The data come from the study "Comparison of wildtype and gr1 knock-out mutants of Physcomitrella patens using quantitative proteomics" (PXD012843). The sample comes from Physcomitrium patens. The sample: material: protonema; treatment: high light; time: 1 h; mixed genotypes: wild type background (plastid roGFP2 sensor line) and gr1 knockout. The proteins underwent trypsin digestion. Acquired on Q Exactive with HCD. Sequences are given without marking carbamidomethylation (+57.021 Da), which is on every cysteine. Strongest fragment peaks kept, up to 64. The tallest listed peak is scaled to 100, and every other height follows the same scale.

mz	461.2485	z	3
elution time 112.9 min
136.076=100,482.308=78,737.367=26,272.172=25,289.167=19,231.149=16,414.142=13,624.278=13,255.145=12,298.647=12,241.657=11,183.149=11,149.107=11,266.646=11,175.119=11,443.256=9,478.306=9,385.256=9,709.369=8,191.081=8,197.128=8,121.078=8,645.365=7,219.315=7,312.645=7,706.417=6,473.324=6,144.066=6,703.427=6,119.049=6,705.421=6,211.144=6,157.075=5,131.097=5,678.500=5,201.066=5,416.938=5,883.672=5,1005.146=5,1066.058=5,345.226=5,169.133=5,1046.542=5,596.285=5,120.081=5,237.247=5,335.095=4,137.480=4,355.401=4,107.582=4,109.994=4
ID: M[Oxidation]EHPLLYPLPR
Match confidence: confident, 98%
Modified residues: oxidation on M1
Calculated monoisotopic mass: 1380.7224 Da
Precursor mass error: +0.9 ppm
Matched intensity: 59%
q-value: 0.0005
Neutral mass: 1380.724 Da
Residues whose order the peaks leave open: M1-H3, P4-L5
Ion assignments: 136.076 Y immonium, 175.119 y1, 183.149 PL-CO internal, 211.144 PL internal, 241.657 y4(2+), 255.145 y2-NH3, 272.172 y2, 312.645 b5(2+), 385.256 y3, 414.142 b3, 482.308 y4, 596.285 a5, 624.278 b5, 645.365 y5, 709.369 a6, 737.367 b6